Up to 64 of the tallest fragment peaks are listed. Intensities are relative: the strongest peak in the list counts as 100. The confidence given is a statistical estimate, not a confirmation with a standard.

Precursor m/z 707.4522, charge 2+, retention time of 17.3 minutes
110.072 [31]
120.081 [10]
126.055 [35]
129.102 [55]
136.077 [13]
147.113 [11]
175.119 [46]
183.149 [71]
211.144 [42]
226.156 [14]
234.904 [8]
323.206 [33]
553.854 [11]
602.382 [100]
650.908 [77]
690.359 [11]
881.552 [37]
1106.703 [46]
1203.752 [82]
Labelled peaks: 175.12 is y1 +R, 881.55 is y8, 1106.70 is y10 +PK, 553.85 is y10^2, 1203.75 is y11 +P, 602.38 is y11^2, 650.91 is y12^2 +P, 211.14 is b2 +LP, 183.15 is a2, 226.16 is internal-PK, 323.21 is internal-PPK
Putative peptide: LPPPKPLPGTLKR
Probability: 0.90
PTMs: none
Formula: C67H116N18O15
Calculated monoisotopic mass: 1412.8868 Da
Precursor mass error: +2.2 ppm
Intensity explained: 76%
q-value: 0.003
Species: Mus musculus
Neutral mass: 1412.890 Da
Order not shown by the fragments: P4-K5, P6-K12

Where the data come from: Source organism: Mus musculus. Peptides were produced with trypsin as the protease. The instrument was Q Exactive.